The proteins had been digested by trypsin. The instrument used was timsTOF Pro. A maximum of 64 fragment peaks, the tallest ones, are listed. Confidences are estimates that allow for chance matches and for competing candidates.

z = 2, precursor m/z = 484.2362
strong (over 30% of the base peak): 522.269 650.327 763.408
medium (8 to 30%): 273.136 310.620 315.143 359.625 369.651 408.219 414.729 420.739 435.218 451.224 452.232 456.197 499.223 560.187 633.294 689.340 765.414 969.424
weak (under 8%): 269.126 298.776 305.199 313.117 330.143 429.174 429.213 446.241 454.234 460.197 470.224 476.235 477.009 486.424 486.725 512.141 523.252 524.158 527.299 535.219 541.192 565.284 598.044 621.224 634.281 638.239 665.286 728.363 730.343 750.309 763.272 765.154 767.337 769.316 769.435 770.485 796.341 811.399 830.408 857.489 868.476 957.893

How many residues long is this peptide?
Residue count: 8.

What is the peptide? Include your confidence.
GM[Oxidation]IQAFER
Chance of being right: 99%

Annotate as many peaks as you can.
b4-NH3+ 429.174
y3+ 451.224
y4+ 522.269
y5-NH3+ 633.294
y5+ 650.327
y6+ 763.408